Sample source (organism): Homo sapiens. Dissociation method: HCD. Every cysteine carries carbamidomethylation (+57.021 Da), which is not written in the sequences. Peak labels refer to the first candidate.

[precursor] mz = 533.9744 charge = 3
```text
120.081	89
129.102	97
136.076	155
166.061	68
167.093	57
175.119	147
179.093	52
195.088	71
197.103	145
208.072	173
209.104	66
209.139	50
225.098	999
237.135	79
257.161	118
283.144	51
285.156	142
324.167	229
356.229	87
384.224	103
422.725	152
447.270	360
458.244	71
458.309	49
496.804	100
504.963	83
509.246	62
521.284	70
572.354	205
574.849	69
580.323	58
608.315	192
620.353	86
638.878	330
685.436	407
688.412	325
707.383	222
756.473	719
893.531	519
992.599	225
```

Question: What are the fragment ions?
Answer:
175.119 → y1
458.309 → y4
572.354 → y5
685.436 → y6
756.473 → y7
893.531 → y8
447.270 → y8(2+)
992.599 → y9
496.804 → y9(2+)
574.849 → y11(2+)
638.878 → y13(2+)
688.412 → y14(2+)
504.963 → y15(3+)
225.098 → b2
324.167 → b3
509.246 → b6
608.315 → b7
707.383 → b8
422.725 → b9(2+)
458.244 → b10(2+)
257.161 → y2-17
197.103 → a2
580.323 → a7
209.104 → int. HA
209.139 → int. HV-28
237.135 → int. HV
285.156 → int. VGAG

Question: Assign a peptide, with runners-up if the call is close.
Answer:
1. SHVGAGVVHAINAIVR [confident, 99%]